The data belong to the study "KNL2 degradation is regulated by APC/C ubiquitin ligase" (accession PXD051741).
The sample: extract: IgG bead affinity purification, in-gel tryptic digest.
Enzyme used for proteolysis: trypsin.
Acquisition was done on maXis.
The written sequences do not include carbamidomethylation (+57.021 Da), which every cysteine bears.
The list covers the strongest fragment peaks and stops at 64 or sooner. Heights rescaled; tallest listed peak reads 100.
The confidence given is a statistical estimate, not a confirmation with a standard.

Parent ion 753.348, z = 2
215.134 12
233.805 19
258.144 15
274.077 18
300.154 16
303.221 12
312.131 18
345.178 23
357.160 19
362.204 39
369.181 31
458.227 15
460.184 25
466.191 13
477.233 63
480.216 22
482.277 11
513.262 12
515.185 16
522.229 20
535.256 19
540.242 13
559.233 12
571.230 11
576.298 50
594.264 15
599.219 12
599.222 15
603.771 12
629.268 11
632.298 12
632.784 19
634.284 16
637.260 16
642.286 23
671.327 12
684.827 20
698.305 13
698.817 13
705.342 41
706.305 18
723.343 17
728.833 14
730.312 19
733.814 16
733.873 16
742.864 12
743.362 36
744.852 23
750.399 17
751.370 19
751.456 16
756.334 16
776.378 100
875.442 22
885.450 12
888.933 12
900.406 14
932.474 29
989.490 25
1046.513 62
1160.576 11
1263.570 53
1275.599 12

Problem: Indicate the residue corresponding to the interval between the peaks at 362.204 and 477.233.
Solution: The step is 115.029; aspartate (D) has residue mass 115.027 and matches it.

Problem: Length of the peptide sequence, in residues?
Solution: Number of residues: 15.

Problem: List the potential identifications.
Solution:
#1 LEGCGGGVAEVDQSK (99%)

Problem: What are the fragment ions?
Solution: y7+ at 776.378, y4+ at 477.233, y11+ at 1046.513, y13+ at 1263.570, y5+ at 576.298, y6+ at 705.342, y3+ at 362.204, y9+ at 932.474, y10+ at 989.490, b4+ at 460.184, y3-NH3+ at 345.178, y8+ at 875.442, b8+ at 730.312, b3+ at 300.154, y9-NH3++ at 458.227, y12++ at 603.771, y13++ at 632.298

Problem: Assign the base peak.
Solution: The ion observed at m/z 776.378 is y7+. It represents the last 7 residues (AEVDQSK), charge 1+.

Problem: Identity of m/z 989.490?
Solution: That peak, m/z 989.490, is y10+: the last 10 residues (GGVAEVDQSK), charge 1+.

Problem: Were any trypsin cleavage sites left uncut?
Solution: Missed cleavages: none.